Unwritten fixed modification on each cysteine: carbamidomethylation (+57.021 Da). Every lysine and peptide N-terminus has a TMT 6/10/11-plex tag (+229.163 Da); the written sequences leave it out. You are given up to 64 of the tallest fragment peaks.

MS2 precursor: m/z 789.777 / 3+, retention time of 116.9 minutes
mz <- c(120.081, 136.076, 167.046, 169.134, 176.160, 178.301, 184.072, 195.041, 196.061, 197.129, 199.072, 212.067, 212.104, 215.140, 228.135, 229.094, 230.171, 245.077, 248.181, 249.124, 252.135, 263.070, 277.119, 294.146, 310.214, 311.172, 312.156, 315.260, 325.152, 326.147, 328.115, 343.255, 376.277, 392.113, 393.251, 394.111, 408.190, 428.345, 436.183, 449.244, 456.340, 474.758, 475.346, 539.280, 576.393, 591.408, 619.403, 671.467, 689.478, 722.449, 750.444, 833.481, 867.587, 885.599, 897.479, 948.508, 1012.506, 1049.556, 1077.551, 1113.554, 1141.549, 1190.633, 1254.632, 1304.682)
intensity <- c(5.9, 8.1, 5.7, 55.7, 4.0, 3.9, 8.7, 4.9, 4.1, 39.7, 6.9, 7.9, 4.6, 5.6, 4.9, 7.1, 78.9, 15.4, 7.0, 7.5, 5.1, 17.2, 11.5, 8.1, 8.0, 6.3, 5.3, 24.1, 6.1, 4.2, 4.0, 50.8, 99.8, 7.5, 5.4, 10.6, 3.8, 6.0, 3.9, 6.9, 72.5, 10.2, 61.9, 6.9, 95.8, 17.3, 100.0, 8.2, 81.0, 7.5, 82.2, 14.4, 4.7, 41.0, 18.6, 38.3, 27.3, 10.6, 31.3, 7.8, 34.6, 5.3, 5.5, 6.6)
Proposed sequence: ILYMM[Oxidation]DEINNPVLTVK [0.99]
PTMs: oxidation on M5
Formula: C101[13C]8H181N21[15N]2O30S2
Calculated monoisotopic mass: 2366.2995 Da
Bonds covered: 13 of 15
Neutral mass: 2366.309 Da
Order not fixed by the main ion series: P11-V12
Assignments: 136.08: imm(Y) | 169.13: int(PV-CO) | 197.13: int(PV) | 212.10: int(NP) | 215.14: int(LT) | 228.14: int(IN) | 229.09: int(NN) | 230.17: cleaved tag | 245.08: int(DE) | 263.07: int(M[Oxidation]D) | 310.21: int(PVL) | 311.17: int(NPV) | 315.26: a1 | 326.15: int(NNP) | 343.26: b1 | 376.28: y1 | 392.11: int(M[Oxidation]DE) | 394.11: int(MM[Oxidation]D) | 428.35: a2 | 456.34: b2 | 475.35: y2 | 576.39: y3 | 591.41: a3 | 619.40: b3 | 671.47: y4-H2O | 689.48: y4 | 722.45: a4 | 750.44: b4 | 833.48: b5-CH4SO | 867.59: y6-H2O | 885.60: y6 | 897.48: b5 | 948.51: b6-CH4SO | 1012.51: b6 | 1077.55: b7-CH4SO | 1113.55: a7 | 1141.55: b7 | 1190.63: b8-CH4SO | 1254.63: b8 | 1304.68: b9-CH4SO

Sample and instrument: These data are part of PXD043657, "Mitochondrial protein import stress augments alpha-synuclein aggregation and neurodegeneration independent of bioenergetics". Derived from Mus musculus. Experimental condition: material: spinal cord, Triton X-100 insoluble fraction; extract: 0.5% Triton X-100 insoluble fraction. Cleavage enzyme: trypsin. Analysis was carried out on Orbitrap Fusion Lumos.